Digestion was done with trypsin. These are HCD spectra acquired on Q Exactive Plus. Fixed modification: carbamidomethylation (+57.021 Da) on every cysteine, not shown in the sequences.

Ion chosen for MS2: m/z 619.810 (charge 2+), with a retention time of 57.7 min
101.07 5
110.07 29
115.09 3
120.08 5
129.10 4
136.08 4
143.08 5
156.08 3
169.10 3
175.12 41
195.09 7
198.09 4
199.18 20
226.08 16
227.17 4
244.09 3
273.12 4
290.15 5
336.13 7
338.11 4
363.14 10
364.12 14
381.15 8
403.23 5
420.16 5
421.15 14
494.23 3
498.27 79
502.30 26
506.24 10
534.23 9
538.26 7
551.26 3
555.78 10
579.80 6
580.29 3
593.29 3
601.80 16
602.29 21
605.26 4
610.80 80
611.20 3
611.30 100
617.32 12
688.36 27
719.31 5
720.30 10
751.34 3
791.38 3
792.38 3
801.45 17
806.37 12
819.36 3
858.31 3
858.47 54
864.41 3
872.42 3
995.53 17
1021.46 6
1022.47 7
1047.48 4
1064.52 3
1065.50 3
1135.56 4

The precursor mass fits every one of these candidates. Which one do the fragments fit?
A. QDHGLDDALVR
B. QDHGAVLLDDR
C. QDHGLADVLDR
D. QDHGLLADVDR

Answer C: QDHGLADVLDR.

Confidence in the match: 99%
Fragment matches:
* 175.12 = y1
* 290.15 = y2
* 403.23 = y3
* 502.30 = y4
* 617.32 = y5
* 688.36 = y6
* 801.45 = y7
* 858.47 = y8
* 995.53 = y9
* 498.27 = y9++
* 555.78 = y10++
* 244.09 = b2
* 381.15 = b3
* 551.26 = b5
* 273.12 = y2-NH3
* 226.08 = b2-H2O
* 363.14 = b3-H2O
* 364.12 = b3-NH3
* 420.16 = b4-H2O
* 421.15 = b4-NH3
* 534.23 = b5-NH3
* 605.26 = b6-NH3
* 719.31 = b7-H2O
* 720.30 = b7-NH3
* 819.36 = b8-NH3
* 1047.48 = b10-NH3
* 101.07 = a1
* 610.80 = precursor-H2O++
* 611.30 = precursor-NH3++
* 195.09 = internal HG
* 110.07 = immonium H